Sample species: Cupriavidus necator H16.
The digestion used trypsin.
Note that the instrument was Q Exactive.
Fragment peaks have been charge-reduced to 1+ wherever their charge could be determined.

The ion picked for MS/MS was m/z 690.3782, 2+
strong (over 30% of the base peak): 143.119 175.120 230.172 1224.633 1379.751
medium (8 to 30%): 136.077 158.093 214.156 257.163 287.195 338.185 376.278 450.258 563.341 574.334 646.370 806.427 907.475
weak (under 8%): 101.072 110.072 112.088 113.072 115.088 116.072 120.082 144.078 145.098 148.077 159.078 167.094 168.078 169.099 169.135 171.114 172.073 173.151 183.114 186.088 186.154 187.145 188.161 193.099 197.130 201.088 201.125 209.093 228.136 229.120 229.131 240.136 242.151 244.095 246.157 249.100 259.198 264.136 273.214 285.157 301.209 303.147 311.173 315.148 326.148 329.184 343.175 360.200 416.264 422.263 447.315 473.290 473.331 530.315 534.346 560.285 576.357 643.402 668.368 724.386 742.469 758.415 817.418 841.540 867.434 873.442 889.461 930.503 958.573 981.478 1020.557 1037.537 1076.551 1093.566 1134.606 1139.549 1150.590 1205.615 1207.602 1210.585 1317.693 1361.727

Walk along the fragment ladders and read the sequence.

For precursor m/z 690.3782 and charge 2+: neutral mass 1378.742 Da.

The y ladder begins at 19.018 (water plus a proton) and is read from the C-terminus:
y1 175.120: +156.102 = R
y2 246.157: +71.037 = A
y3 360.200: +114.043 = N
y4 473.290: +113.090 = L/I
y5 574.334: +101.044 = T
y7 817.418: +243.084 = a mass that would fit D + Q, or E + N, or G + W
y8 930.503: +113.085 = L/I
y9 1093.566: +163.063 = Y
Taking the last y ion from MH+ leaves 286.18 = G with the terminal +229.16

b ladder, starting at 1.007 for a proton, read from the N-terminus:
b1 287.195: +286.188 = G with the terminal +229.16
b2 450.258: +163.063 = Y
b3 563.341: +113.083 = L/I
b5 806.427: +243.086 = a mass that would fit D + Q, or E + N, or G + W
b6 907.475: +101.048 = T
b7 1020.557: +113.082 = L/I
b8 1134.606: +114.049 = N
Step from the last b ion to MH+ less water: 227.13 = a mass that would fit A + R, or L/I + N, or Q + V

That gives (+229.16)-GYL[243.086 Da]TLNAR; these steps do not settle the rest. L = Leu or Ile.

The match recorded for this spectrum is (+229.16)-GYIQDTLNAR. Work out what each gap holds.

Gap 243.086 -> QD (243.086)
Peptide mass: 1378.741 Da (calculated).

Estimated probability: 99%
Identified fragments: y1 at 175.120, y2 at 246.157, y3 at 360.200, y4 at 473.290, y5 at 574.334, y7 at 817.418, y8 at 930.503, y9 at 1093.566, b1 at 287.195, b2 at 450.258, b3 at 563.341, b5 at 806.427, b6 at 907.475, b7 at 1020.557, b8 at 1134.606, y1-NH3 at 158.093, y2-NH3 at 229.131, y3-NH3 at 343.175, y9-NH3 at 1076.551, b6-H2O at 889.461, a1 at 259.198, a2 at 422.263, precursor at 1379.751, int TLN-H2O at 311.173, int TLN at 329.184, immonium Q at 101.072, immonium R-NH3 at 112.088, immonium Y at 136.077, whole tag at 230.172